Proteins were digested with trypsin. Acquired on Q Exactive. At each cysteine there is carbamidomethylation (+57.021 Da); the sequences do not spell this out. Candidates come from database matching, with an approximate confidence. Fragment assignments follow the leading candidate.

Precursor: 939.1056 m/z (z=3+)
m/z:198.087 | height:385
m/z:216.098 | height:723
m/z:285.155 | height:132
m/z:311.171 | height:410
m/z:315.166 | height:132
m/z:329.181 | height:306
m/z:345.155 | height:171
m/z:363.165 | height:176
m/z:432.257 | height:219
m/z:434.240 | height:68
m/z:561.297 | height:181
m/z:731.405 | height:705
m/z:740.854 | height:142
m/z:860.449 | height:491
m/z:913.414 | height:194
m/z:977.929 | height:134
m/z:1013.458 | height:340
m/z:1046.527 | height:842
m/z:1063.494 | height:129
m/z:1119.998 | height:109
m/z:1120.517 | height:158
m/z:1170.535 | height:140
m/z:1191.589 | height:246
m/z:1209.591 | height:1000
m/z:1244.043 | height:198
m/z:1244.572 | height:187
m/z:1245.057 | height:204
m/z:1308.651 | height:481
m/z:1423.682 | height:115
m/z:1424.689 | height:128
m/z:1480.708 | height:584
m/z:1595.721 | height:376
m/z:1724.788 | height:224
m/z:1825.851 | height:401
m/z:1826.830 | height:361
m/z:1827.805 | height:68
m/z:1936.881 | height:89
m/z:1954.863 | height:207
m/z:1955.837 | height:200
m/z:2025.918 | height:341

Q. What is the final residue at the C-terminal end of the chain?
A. Arginine (R).

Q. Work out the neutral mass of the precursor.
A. 2814.295 Da, found by subtracting 1.00728 from the m/z and multiplying the difference by 3.

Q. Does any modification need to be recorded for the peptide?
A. No, none to report.

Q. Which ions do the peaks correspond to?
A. 198.087 b2-H2O | 216.098 b2 | 285.155 internal NVA | 311.171 b3-H2O | 315.166 internal TNV | 329.181 b3 | 345.155 internal FTN-H2O | 363.165 internal FTN | 432.257 y3 | 561.297 y4 | 731.405 y6 | 740.854 y12++ | 860.449 y7 | 913.414 y15++ | 977.929 y16++ | 1013.458 y17++ | 1046.527 y8 | 1119.998 y19++ | 1170.535 y20++ | 1191.589 y9-H2O | 1209.591 y9 | 1308.651 y10 | 1423.682 y11 | 1424.689 y11 isotope | 1480.708 y12 | 1595.721 y13 | 1724.788 y14 | 1825.851 y15 | 1936.881 y16-H2O | 1954.863 y16 | 1955.837 b17 | 2025.918 y17

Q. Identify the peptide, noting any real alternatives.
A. NTIFTNVAETEDGDVYWEGLEKER (0.99)

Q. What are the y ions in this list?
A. y3, y4, y6, y7, y8, y9, y10, y11, y12, y13, y14, y15, y16, y17, y19 and y20.

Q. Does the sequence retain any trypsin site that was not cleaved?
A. 1; cleavage was missed after K22.

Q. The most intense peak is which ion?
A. It is y9 at m/z 1209.591: the last 9 residues (YWEGLEKER), charge 1+.